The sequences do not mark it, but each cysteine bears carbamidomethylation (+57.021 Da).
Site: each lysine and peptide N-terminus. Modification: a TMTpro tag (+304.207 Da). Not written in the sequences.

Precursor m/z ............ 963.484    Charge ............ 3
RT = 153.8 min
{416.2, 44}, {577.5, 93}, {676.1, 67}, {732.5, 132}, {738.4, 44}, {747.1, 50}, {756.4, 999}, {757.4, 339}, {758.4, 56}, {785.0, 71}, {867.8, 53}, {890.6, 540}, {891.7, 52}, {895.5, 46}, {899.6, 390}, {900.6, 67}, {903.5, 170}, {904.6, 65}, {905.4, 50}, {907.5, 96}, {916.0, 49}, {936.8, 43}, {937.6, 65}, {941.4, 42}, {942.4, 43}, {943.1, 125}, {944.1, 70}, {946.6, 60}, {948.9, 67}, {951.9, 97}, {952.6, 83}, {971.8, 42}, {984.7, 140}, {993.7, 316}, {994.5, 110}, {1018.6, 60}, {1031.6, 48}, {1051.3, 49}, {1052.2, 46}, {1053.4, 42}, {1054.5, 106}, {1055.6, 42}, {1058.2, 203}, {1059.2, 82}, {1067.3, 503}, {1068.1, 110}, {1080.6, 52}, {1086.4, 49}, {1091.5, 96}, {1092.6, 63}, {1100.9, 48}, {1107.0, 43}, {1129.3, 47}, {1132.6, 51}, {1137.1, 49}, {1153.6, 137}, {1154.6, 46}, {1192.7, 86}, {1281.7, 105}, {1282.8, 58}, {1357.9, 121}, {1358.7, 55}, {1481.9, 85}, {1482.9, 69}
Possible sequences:
1) N(deam)SSLAEFVQSLSQTMGFPQDQIR [95%]
Modifications: deamidation on N1
Chemical formula: C119[13C]7H199N31[15N]2O42S
Calculated mass: 2887.4347 Da
Intensity explained: 70%
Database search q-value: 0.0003
Species: Homo sapiens
Measured neutral mass: 2887.430 Da
Order not fixed by the main ion series: N1-E6, S10-L11, M15-G16, P18-D20, Q21-I22
Ions assigned: {"416.2": "y3", "577.5": "b8++", "732.5": "b11-H2O++", "738.4": "y6-H2O", "756.4": "y6", "757.4": "y6 isotope", "785.0": "b12++", "890.6": "b14-H2O++", "899.6": "b14++", "903.5": "y7", "904.6": "y7 isotope", "907.5": "b6", "984.7": "b16-H2O++", "993.7": "b16++", "1054.5": "b7", "1055.6": "b7 isotope", "1058.2": "b17-H2O++", "1067.3": "b17++", "1091.5": "y9", "1092.6": "y9 isotope", "1153.6": "b8", "1154.6": "b8 isotope", "1192.7": "y10", "1281.7": "b9", "1282.8": "b9 isotope", "1357.9": "b22++", "1481.9": "b11", "1482.9": "b11 isotope"}

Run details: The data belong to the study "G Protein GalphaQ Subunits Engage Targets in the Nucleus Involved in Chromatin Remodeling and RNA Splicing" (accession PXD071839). The sample was obtained from Homo sapiens. Biotin labeling (500 µM, 1 h), streptavidin pulldown, on-bead trypsin digestion, TMT10plex labeling, high-pH reversed-phase fractionation into 8 fractions; nano-LC C18 on Orbitrap Fusion with multinotch SPS-MS3; Proteome Discoverer 2.4. Recorded for this sample: strain: HEK293A; material: cells; extract: streptavidin pulldown of biotinylated proteins; multiplexed conditions: Galphaq(Q209L)-TurboID, Galphaq(wild type)-TurboID, TurboID-CaaX control. Digested with trypsin. Instrument and fragmentation method: Orbitrap Fusion, CID. Low-resolution MS/MS; allow 0.5 m/z on fragment masses.